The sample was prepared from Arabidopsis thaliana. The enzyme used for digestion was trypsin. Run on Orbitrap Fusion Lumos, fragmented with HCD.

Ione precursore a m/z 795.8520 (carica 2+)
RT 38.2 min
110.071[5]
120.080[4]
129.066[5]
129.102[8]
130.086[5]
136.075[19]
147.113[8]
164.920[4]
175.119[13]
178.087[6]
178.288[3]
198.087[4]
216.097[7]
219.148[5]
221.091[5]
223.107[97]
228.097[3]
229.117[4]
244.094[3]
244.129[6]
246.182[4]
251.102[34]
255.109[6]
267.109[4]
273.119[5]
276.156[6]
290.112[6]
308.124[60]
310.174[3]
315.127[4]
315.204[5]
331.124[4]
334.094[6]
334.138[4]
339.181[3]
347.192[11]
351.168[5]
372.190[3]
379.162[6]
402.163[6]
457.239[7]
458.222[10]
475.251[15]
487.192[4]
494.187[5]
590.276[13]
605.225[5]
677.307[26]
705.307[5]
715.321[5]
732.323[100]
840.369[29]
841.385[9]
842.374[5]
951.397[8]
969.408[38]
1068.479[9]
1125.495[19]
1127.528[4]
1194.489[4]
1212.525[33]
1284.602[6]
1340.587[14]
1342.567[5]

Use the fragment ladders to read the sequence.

A neutral mass of 1589.689 Da follows from the precursor at m/z 795.8520 with charge 2+.

y series | from C-terminus | start H2O + H+ (19.018):
y1 147.113: +128.095 = K
y2 276.156: +129.043 = E
y3 347.192: +71.036 = A
y4 475.251: +128.059 = Q
y5 590.276: +115.025 = D
y6 677.307: +87.031 = S
y7 840.369: +163.062 = Y
y8 969.408: +129.039 = E
y9 1068.479: +99.071 = V
y10 1125.495: +57.016 = G
y11 1212.525: +87.030 = S
y? 1340.587: +128.062 = a mass that would fit Q, or A + G
Interval from the last y ion to the full peptide (MH+): 250.11 = a mass that would fit S + Y

Beginning at a proton (1.007), read the b ions from the N-terminus:
b2 251.102: +250.095 = a mass that would fit S + Y
b3 308.124: +57.022 = G
b4 379.162: +71.038 = A

Result: [250.095 Da]GASGVEYSDQAEK, incomplete where a mass is shown.

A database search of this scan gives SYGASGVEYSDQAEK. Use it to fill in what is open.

SY weighs 250.095, for the gap of 250.095.
Its calculated mass is 1589.685 Da, and the precursor gives 1589.689.

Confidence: 0.99
Assignments: y1 = 147.11, y2 = 276.16, y3 = 347.19, y4 = 475.25, y5 = 590.28, y6 = 677.31, y7 = 840.37, y8 = 969.41, y9 = 1068.48, y10 = 1125.50, y11 = 1212.53, y13 = 1340.59, b2 = 251.10, b3 = 308.12, b4 = 379.16, y1-H2O = 129.10, y1-NH3 = 130.09, y4-H2O = 457.24, y4-NH3 = 458.22, y8-H2O = 951.40, b3-H2O = 290.11, a2 = 223.11, a4 = 351.17, GA internal = 129.07, GAS-H2O internal = 198.09, GAS internal = 216.10, YG internal = 221.09, VE internal = 229.12, DQ internal = 244.09, SGV internal = 244.13, GASG internal = 273.12, DQA internal = 315.13, SDQ internal = 331.12, SDQA internal = 402.16, YSDQ internal = 494.19, imm. Y = 136.08